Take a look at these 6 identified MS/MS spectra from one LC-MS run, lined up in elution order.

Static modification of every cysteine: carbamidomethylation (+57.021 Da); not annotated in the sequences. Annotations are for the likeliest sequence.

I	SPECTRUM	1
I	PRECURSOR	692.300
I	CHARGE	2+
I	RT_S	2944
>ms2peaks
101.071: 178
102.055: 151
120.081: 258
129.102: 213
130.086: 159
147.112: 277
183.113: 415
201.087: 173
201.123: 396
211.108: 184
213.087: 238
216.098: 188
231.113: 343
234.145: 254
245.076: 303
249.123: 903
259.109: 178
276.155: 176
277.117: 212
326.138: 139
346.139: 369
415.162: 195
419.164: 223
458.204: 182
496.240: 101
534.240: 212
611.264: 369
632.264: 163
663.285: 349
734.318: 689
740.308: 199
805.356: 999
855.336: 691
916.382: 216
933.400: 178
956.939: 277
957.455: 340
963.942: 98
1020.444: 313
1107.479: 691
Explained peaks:
* 147.112 = y1
* 276.155 = y2
* 534.240 = y4
* 663.285 = y5
* 734.318 = y6
* 805.356 = y7
* 1020.444 = y9
* 1107.479 = y10
* 277.117 = b2
* 129.102 = y1-H2O
* 130.086 = y1-NH3
* 916.382 = y8-NH3
* 458.204 = y8-H2O++
* 259.109 = b2-H2O
* 346.139 = b3-H2O
* 632.264 = b6-H2O
* 102.055 = a1
* 249.123 = a2
* 201.087 = AE internal
* 216.098 = SQ internal
* 101.071 = imm Q
* 120.081 = imm F
Proposed sequence: EFSSQAAEEEEK
Conf.: 99%
Competing matches: none found
Neutral mass: 1382.585 Da

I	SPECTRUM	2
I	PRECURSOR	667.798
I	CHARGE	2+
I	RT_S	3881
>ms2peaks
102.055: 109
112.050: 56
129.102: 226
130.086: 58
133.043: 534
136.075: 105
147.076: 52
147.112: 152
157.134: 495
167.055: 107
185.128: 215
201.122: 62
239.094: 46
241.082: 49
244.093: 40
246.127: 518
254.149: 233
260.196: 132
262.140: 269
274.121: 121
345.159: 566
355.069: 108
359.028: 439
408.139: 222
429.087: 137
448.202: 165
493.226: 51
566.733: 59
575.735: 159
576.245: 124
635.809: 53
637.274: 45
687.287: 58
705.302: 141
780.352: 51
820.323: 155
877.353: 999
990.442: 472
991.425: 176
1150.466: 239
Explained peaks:
* 147.112 = y1
* 262.140 = y2
* 448.202 = y4
* 705.302 = y6
* 820.323 = y7
* 877.353 = y8
* 990.442 = y9
* 1150.466 = y10
* 575.735 = y10++
* 185.128 = b2
* 345.159 = b3
* 129.102 = y1-H2O
* 130.086 = y1-NH3
* 687.287 = y6-H2O
* 566.733 = y10-H2O++
* 157.134 = a2
* 246.127 = LC-CO internal
* 274.121 = LC internal
* 102.055 = imm E
* 133.043 = imm C(cam)
Proposed sequence: ALCIGDEQGEN[+0.9840]K
Conf.: 99%
Competing matches: none found
Neutral mass: 1333.581 Da

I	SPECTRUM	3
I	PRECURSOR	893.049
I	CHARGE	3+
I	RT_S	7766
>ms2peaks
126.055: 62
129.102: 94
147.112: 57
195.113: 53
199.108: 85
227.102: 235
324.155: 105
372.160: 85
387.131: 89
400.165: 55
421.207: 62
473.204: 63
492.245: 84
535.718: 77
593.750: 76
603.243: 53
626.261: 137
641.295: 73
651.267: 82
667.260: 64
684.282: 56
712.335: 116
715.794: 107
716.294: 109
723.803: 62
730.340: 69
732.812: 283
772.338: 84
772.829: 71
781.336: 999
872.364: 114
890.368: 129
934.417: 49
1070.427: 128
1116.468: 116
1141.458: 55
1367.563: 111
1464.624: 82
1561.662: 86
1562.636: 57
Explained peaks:
* 1070.427 = y9
* 535.718 = y9++
* 1141.458 = y10
* 1367.563 = y12
* 684.282 = y12++
* 1464.624 = y13
* 732.812 = y13++
* 1561.662 = y14
* 781.336 = y14++
* 730.340 = b7
* 890.368 = b8
* 1116.468 = b10
* 723.803 = y13-H2O++
* 772.338 = y14-H2O++
* 372.160 = b3-H2O
* 473.204 = b4-H2O
* 641.295 = b6-H2O
* 712.335 = b7-H2O
* 872.364 = b8-H2O
* 195.113 = PP internal
* 199.108 = TP internal
* 227.102 = PE internal
* 324.155 = PEP internal
* 387.131 = CPE internal
* 400.165 = PAAC internal
* 421.207 = PEPP internal
* 492.245 = PPPEA internal
* 626.261 = PAACPE internal
Proposed sequence: ELM[+15.9949]TPAACPEPPPEAPTEDDHDEL
Conf.: 90%
Competing matches: none found
Neutral mass: 2676.125 Da

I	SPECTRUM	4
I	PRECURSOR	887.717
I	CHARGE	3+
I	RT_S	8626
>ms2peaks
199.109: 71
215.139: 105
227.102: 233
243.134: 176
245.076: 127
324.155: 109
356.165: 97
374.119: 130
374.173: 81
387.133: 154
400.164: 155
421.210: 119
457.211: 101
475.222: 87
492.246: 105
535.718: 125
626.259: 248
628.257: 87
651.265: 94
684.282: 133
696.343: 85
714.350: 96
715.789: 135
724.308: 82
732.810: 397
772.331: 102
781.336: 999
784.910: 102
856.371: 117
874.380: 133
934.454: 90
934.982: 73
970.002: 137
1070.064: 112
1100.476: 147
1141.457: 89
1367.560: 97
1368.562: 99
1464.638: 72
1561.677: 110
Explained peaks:
* 628.257 = y5
* 535.718 = y9++
* 1141.457 = y10
* 1367.560 = y12
* 684.282 = y12++
* 732.810 = y13++
* 1561.677 = y14
* 781.336 = y14++
* 243.134 = b2
* 374.173 = b3
* 475.222 = b4
* 714.350 = b7
* 874.380 = b8
* 1100.476 = b10
* 772.331 = y14-H2O++
* 356.165 = b3-H2O
* 457.211 = b4-H2O
* 696.343 = b7-H2O
* 856.371 = b8-H2O
* 215.139 = a2
* 199.109 = TP internal
* 227.102 = PE internal
* 245.076 = ED internal
* 324.155 = PEP internal
* 387.133 = CPE internal
* 400.164 = PAAC internal
* 421.210 = PEPP internal
* 492.246 = PPPEA internal
* 626.259 = PAACPE internal
* 1368.562 = y12 isotope
Proposed sequence: ELMTPAACPEPPPEAPTEDDHDEL
Conf.: 90%
Competing matches: none found
Neutral mass: 2660.129 Da

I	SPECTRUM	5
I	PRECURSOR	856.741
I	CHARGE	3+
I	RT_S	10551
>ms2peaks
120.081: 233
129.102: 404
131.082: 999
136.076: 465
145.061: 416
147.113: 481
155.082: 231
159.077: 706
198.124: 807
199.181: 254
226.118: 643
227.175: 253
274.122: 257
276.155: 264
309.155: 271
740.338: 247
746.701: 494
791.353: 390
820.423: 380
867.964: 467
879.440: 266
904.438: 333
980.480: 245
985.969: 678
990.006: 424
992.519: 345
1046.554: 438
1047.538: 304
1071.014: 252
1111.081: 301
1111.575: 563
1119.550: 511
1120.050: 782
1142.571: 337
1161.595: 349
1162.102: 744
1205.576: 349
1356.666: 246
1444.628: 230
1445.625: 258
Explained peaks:
* 147.113 = y1
* 276.155 = y2
* 740.338 = y6
* 1444.628 = y12
* 791.353 = y13++
* 904.438 = y15++
* 985.969 = y16++
* 1071.014 = y18++
* 1119.550 = y19++
* 1205.576 = y21++
* 159.077 = b2
* 129.102 = y1-H2O
* 131.082 = a2
* 136.076 = imm Y
* 1120.050 = y19++ isotope
* 1445.625 = y12 isotope
Proposed sequence: SAN[+0.9840]GPGLYLIHGPNLYCYSDVEK
Conf.: 90%
Competing matches: none found
Neutral mass: 2567.201 Da

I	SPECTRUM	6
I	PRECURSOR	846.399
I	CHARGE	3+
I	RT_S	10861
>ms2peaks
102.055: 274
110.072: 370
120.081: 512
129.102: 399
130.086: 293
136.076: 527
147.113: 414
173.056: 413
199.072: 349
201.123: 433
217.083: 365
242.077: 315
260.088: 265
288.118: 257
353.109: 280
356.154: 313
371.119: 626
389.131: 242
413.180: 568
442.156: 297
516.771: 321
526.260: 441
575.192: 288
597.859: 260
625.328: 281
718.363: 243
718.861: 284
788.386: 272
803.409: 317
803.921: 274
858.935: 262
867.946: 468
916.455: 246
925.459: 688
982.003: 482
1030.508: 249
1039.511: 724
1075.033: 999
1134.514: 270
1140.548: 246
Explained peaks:
* 356.154 = y3
* 413.180 = y4
* 526.260 = y5
* 625.328 = y6
* 788.386 = y7
* 718.363 = y12++
* 803.409 = y14++
* 867.946 = y15++
* 925.459 = y16++
* 982.003 = y17++
* 1039.511 = y18++
* 1075.033 = y19++
* 173.056 = b2
* 260.088 = b3
* 389.131 = b4
* 575.192 = b6
* 858.935 = y15-H2O++
* 916.455 = y16-H2O++
* 1030.508 = y18-H2O++
* 242.077 = b3-H2O
* 371.119 = b4-H2O
* 442.156 = b5-H2O
* 199.072 = SE-H2O internal
* 217.083 = SE internal
* 288.118 = SEA internal
* 102.055 = imm E
* 110.072 = imm H
* 136.076 = imm Y
* 718.861 = y12++ isotope
Proposed sequence: N[+0.9840]GSEADIDEGLYSRQLYVLGHEA
Conf.: 99%
Competing matches: none found
Neutral mass: 2536.175 Da

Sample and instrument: Source species: Homo sapiens. Experimental condition: material: colorectal tissue, microdissected cells (FFPE); clinical group: cancer. Fragment ions were generated by HCD.